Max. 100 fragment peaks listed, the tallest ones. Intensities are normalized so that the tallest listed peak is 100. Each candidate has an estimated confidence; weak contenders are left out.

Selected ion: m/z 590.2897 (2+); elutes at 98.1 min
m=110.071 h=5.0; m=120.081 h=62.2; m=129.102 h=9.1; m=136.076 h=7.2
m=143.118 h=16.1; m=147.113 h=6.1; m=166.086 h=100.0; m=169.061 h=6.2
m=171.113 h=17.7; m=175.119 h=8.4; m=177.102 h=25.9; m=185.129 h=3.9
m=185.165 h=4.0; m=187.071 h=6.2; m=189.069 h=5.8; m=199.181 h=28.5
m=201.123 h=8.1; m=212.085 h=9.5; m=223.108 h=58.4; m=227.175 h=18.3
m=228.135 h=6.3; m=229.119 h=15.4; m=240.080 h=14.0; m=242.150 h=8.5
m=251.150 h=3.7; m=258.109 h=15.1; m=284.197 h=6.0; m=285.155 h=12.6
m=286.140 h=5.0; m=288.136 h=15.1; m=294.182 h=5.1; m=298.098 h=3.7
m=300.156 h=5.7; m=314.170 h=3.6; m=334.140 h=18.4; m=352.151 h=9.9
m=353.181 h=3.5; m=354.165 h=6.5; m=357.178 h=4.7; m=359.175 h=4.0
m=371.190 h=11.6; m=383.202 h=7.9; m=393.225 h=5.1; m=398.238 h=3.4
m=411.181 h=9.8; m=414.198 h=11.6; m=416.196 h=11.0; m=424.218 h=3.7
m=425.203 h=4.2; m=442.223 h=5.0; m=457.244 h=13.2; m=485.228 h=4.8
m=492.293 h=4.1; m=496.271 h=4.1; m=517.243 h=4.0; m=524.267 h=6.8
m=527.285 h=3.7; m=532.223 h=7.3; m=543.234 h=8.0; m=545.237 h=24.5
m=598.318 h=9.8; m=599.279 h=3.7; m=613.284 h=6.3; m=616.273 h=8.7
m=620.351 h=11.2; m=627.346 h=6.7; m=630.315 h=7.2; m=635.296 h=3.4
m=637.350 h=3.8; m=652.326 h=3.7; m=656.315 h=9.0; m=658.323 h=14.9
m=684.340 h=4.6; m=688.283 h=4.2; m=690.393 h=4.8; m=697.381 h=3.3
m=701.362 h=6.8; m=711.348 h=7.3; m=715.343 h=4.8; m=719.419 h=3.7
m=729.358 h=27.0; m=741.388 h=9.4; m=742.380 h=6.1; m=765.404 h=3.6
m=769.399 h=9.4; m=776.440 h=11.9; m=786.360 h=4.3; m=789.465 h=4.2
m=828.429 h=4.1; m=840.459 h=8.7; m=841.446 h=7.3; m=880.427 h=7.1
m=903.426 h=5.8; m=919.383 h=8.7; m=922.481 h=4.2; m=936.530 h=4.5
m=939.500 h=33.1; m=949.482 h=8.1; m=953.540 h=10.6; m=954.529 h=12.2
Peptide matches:
1. MGVQEIAVEGF: near certain, 99%
Matched intensity: 41%
Source protein: Cytosol aminopeptidase (g.23098, A0A1B6G7K8)
Termini: one end was not made by the enzyme
Order taken from the database: M1-G2
Matched peaks: 120.08 -> F immonium, 166.09 -> y1, 189.07 -> b2, 223.11 -> y2, 284.20 -> int. IAV, 285.16 -> int. GVQ, 286.14 -> int. VEG, 288.14 -> b3, 300.16 -> int. AVE, 314.17 -> int. EIA, 334.14 -> y3-H2O, 352.15 -> y3, 353.18 -> int. QEI-H2O, 357.18 -> int. VQE, 371.19 -> int. QEI, 414.20 -> int. GVQE, 416.20 -> b4, 517.24 -> a5, 545.24 -> b5, 658.32 -> b6, 701.36 -> a7, 711.35 -> b7-H2O, 729.36 -> b7, 828.43 -> b8

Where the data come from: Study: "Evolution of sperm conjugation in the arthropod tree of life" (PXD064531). The sample: organism: Cuerna striata; material: spermatostyles (pooled from several males); extract: SDS-PAGE gel slice, in-gel tryptic digest; fraction: gel slice 3. The peptides result from digestion with trypsin. Acquisition was done on Orbitrap Fusion Lumos.